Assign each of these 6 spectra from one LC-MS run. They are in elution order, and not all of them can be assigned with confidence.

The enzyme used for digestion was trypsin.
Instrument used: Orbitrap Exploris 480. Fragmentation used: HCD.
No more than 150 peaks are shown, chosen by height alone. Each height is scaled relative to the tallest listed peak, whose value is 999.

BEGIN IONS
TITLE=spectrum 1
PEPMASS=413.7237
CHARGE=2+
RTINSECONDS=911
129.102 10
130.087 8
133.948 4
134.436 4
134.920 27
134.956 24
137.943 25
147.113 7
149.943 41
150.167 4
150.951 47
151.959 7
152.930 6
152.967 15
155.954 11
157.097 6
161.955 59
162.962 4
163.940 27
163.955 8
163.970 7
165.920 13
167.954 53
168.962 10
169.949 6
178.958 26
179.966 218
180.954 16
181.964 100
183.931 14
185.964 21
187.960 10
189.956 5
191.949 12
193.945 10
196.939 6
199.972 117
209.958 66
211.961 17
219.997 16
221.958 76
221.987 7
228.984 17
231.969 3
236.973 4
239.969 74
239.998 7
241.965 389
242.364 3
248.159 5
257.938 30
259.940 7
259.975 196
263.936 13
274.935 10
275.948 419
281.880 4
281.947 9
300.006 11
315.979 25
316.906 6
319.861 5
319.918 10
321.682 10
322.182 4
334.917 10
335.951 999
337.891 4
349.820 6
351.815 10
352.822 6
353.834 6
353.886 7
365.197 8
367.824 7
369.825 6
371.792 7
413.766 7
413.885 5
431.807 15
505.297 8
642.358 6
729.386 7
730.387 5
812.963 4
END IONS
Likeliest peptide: PSHGSLTK (low, 45%)
Fragment matches:
321.682 y6++
129.102 y1-H2O
505.297 y5
365.197 y7++
130.087 y1-NH3
147.113 y1
729.386 y7
642.358 y6
157.097 a2
248.159 y2
730.387 y7 M+1
322.182 y6++ M+1

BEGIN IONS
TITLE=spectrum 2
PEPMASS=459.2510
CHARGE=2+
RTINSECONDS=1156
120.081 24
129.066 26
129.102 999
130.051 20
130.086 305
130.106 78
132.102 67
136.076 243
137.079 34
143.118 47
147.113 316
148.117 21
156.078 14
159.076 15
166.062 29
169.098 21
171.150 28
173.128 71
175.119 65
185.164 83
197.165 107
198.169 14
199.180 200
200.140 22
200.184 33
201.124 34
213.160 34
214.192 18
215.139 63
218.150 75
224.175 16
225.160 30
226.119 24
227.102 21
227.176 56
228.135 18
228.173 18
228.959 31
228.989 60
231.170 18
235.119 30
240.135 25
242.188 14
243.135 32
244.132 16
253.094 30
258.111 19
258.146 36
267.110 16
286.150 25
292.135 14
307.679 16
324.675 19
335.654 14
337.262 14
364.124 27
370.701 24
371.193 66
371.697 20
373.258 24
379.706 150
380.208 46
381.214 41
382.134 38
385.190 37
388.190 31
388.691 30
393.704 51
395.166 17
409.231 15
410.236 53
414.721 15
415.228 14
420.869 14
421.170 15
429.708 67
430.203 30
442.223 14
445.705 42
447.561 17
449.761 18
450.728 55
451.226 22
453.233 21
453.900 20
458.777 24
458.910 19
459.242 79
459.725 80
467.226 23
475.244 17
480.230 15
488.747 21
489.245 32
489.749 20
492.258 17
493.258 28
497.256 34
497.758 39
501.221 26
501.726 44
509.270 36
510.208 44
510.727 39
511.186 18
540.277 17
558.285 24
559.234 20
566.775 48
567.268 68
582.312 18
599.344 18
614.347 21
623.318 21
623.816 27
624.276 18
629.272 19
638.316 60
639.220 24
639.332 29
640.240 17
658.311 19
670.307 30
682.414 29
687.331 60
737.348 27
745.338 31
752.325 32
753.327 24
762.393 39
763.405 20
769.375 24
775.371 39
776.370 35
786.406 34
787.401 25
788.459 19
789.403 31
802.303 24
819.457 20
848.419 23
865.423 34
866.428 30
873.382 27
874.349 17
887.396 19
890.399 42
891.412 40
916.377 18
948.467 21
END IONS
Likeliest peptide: KGDKEEVI (low, 50%)
Fragment matches:
132.102 y1
687.331 b6
450.728 parent-NH3++
393.704 b7++
385.190 b7-NH3++
786.406 b7
213.160 y2-H2O
789.403 y7
670.307 b6-NH3
558.285 b5
769.375 b7-NH3
451.226 parent-NH3++ M+1
169.098 b2-NH3
231.170 y2
599.344 y5-H2O
540.277 b5-H2O
335.654 b6-NH3++

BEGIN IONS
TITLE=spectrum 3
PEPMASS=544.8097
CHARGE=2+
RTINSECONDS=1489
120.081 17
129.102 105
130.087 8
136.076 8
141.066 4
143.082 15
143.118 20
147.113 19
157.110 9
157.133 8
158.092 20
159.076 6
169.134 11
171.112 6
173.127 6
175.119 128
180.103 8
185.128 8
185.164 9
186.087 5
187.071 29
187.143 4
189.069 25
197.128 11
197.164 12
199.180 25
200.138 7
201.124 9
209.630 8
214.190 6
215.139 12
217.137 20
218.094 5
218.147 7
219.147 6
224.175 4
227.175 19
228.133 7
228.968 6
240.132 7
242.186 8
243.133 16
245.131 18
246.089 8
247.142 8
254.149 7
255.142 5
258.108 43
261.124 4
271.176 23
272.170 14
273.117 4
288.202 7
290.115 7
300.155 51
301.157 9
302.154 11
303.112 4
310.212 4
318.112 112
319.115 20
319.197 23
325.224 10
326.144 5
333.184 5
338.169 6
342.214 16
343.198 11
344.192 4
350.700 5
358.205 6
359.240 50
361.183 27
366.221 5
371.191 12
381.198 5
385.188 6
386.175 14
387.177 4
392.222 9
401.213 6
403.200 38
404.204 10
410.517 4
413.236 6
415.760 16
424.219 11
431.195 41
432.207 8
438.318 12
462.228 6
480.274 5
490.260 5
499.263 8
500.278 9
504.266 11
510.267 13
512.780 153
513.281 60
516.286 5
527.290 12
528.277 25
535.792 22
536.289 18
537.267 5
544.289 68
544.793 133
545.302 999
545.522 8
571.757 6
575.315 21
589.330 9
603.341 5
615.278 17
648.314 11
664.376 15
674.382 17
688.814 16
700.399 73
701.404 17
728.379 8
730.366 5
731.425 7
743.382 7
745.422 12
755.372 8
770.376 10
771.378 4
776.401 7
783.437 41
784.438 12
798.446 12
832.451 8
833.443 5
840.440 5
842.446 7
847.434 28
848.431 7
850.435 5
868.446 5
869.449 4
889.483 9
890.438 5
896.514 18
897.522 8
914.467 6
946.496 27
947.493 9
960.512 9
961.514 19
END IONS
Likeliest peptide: KIM[Oxidation]PSEVLR (moderate, 80%)
Fragment matches:
175.119 y1
700.399 y6
783.437 y7-CH4SO
847.434 y7
271.176 y2-NH3
158.092 y1-NH3
896.514 y8-CH4SO
701.404 y6 M+1
784.438 y7-CH4SO M+1
424.219 y7++
325.224 b3-CH4SO
157.110 y1-H2O
960.512 y8
392.222 y7-CH4SO++
897.522 y8-CH4SO M+1
242.186 b2
848.431 y7 M+1
288.202 y2
401.213 b7++
214.190 a2
350.700 y6++
603.341 y5
224.175 b2-H2O

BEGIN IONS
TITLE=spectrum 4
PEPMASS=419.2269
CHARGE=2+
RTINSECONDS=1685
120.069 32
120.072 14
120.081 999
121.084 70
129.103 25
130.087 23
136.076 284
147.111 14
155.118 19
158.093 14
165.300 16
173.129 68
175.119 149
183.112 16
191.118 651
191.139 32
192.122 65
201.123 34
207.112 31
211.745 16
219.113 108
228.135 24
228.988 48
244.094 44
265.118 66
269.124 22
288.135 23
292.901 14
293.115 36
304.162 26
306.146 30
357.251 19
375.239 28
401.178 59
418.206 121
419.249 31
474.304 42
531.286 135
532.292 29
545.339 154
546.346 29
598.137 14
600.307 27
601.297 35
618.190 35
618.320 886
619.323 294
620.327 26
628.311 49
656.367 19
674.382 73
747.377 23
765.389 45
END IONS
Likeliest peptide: YEAVSLR (high, 85%)
Calculated monoisotopic mass: 836.4392 Da | Mass error: +0.0 ppm
Fragment matches:
136.076 Y immonium
545.339 y5
175.119 y1
674.382 y6
265.118 a2
474.304 y4
293.115 b2
546.346 y5 M+1
375.239 y3
656.367 y6-H2O
158.093 y1-NH3

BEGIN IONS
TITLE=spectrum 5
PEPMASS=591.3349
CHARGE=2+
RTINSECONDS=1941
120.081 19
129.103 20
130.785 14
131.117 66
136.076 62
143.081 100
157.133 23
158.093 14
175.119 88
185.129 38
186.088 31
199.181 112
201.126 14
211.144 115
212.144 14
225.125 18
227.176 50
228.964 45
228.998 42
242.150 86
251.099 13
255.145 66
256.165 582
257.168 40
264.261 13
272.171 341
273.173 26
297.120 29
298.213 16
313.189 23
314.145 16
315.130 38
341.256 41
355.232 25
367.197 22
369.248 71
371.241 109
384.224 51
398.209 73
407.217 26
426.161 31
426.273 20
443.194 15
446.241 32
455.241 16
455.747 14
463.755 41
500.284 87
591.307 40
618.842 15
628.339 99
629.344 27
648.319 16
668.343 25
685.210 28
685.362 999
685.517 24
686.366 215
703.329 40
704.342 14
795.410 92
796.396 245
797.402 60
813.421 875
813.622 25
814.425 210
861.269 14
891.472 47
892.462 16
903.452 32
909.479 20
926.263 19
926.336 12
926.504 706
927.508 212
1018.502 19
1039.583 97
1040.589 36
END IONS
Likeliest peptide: no reliable match

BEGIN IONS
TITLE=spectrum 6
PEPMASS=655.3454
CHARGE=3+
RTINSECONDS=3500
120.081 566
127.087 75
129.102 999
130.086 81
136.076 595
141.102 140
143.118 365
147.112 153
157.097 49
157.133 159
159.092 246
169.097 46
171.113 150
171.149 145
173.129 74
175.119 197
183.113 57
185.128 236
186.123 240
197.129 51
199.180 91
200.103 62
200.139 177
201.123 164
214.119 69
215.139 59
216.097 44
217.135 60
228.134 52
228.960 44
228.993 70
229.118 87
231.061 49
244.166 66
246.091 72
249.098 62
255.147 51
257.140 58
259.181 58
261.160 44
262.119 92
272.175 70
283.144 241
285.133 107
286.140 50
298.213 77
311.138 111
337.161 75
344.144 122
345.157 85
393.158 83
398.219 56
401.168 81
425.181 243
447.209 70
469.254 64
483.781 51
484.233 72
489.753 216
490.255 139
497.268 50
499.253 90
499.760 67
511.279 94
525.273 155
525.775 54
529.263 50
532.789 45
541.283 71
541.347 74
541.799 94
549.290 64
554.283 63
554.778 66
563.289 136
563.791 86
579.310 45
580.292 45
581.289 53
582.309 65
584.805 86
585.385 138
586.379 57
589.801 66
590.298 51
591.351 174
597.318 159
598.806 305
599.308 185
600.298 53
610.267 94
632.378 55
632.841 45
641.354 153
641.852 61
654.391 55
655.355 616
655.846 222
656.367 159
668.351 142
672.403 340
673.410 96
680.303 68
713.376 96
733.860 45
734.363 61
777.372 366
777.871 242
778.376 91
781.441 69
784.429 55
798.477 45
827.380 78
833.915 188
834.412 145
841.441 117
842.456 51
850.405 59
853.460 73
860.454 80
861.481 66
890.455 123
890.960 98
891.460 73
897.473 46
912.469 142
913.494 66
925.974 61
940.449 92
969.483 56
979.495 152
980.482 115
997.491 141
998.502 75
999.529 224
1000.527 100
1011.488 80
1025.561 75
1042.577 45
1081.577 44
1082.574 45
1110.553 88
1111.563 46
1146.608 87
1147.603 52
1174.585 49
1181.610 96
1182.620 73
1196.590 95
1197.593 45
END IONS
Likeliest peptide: unidentified